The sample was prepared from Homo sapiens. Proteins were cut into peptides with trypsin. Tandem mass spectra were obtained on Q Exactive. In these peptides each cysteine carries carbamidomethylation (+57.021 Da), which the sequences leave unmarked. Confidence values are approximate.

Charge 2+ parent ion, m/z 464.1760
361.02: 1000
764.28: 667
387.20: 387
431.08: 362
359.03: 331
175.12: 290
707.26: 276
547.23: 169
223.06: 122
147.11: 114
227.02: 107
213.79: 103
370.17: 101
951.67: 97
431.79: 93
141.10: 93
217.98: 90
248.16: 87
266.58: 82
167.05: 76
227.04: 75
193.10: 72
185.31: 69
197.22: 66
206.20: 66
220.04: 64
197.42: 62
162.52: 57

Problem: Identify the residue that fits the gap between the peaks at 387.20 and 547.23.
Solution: They sit 160.03 apart, and that matches cysteine (C) with carbamidomethylation (residue mass 160.03).

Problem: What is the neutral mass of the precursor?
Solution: 926.337 Da, the result of (m/z minus 1.00728) times 2.

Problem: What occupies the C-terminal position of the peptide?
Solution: Arginine, i.e. R.

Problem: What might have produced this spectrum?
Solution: YGCCPDR, near certain

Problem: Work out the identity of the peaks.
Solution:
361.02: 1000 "n/a"
764.28: 667 "y6"
387.20: 387 "y3"
431.08: 362 "n/a"
359.03: 331 "n/a"
175.12: 290 "y1"
707.26: 276 "y5"
547.23: 169 "y4"
223.06: 122 "n/a"
147.11: 114 "n/a"
227.02: 107 "n/a"
213.79: 103 "n/a"
370.17: 101 "y3-NH3"
951.67: 97 "n/a"
431.79: 93 "n/a"
141.10: 93 "n/a"
217.98: 90 "n/a"
248.16: 87 "n/a"
266.58: 82 "n/a"
167.05: 76 "n/a"
227.04: 75 "n/a"
193.10: 72 "a2"
185.31: 69 "n/a"
197.22: 66 "n/a"
206.20: 66 "n/a"
220.04: 64 "n/a"
197.42: 62 "n/a"
162.52: 57 "n/a"

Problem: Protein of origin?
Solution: Papilin (PAPLN, O95428), residues 663 to 669.